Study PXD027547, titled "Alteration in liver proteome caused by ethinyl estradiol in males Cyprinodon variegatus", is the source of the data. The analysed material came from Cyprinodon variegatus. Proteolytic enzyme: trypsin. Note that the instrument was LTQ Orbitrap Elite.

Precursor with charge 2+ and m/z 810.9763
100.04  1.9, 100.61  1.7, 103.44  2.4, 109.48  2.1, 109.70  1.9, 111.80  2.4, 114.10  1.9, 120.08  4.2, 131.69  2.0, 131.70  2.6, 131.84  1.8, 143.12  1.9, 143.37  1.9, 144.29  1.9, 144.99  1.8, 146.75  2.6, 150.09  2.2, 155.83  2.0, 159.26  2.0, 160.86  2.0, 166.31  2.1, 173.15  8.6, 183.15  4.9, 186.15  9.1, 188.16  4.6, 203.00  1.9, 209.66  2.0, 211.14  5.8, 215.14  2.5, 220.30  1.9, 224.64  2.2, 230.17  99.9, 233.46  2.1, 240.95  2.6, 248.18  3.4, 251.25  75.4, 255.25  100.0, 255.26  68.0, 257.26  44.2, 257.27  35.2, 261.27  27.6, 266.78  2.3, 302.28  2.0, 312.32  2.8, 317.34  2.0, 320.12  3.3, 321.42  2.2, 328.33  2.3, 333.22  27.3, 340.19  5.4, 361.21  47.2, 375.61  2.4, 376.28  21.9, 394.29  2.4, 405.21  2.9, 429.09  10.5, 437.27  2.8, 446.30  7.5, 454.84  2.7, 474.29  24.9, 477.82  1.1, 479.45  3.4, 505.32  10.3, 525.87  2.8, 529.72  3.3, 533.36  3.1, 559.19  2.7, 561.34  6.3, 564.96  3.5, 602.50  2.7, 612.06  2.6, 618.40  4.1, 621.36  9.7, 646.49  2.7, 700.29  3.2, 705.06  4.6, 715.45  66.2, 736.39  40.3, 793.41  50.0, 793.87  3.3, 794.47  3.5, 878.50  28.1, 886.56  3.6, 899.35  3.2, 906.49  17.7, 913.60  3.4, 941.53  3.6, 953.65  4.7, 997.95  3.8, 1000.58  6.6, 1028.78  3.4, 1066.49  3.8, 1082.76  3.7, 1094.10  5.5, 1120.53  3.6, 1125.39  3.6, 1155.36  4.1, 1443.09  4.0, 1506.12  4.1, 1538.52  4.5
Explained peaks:
120.08  F immonium
230.17  intact tag
320.12  internal FDG
333.22  a1
340.19  internal PLE
361.21  b1
376.28  y1
446.30  a2
474.29  b2
505.32  y2
618.40  y3
621.36  b3
715.45  y4
736.39  b4
793.41  b5
878.50  a6
906.49  b6
1000.58  y7
Top hit: (tmt)-MLFDGIPLEK(tmt)
P(correct): 0.99
Mods: a TMT 6/10/11-plex tag on the N-terminus and a TMT 6/10/11-plex tag on K10
Calculated monoisotopic mass: 1619.9362 Da
Error: +1.1 ppm
Backbone bonds with an ion: 9 of 9
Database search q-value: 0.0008
Protein match: Methylmalonyl-CoA mutase, mitochondrial (A0A3Q2CXV4)
Protein positions: 176-185